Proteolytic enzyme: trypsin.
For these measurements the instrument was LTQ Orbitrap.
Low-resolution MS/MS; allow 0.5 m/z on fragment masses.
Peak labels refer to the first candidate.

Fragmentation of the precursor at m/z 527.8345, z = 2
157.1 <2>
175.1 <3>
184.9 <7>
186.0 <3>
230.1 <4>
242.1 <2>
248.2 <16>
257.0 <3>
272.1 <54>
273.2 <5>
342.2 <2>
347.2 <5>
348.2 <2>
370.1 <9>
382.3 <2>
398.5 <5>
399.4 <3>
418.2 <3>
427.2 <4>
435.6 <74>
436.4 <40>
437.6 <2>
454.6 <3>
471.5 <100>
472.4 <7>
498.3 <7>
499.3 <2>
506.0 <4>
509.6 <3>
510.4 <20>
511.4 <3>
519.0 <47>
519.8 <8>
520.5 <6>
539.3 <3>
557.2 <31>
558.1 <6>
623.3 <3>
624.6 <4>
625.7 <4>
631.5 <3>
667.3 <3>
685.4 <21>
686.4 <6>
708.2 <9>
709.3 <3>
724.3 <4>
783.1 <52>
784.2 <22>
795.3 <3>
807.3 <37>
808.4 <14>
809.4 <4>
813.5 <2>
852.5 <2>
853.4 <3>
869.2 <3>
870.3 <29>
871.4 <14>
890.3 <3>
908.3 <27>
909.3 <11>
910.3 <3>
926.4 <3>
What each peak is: y2 (248.2); y3 (347.2); y5 (557.2); y6 (685.4); y7 (813.5); y8 (870.3); y8^2+ (435.6); y9^2+ (471.5); b2 (184.9); b3 (242.1); b4 (370.1); b5 (498.3); b7 (708.2); b8 (807.3); b9 (908.3); y5-H2O (539.3); y6-H2O (667.3); y7-H2O (795.3); y8-H2O (852.5); y8-NH3 (853.4); b9-H2O (890.3); a2 (157.1); a4 (342.2); p-H2O^2+ (519.0); b5 isotope (499.3); y5 isotope (558.1); y6 isotope (686.4); b7 isotope (709.3); b8 isotope (808.4); y8 isotope (871.4); b9 isotope (909.3)
Peptide: IAGQKPIVTK
Match confidence: 0.99
Chemical formula: C48H87N13O13
Calculated mass: 1053.6546 Da
Intensity explained: 63%
Precursor neutral mass: 1053.654 Da
Order not fixed by the main ion series: P6-I7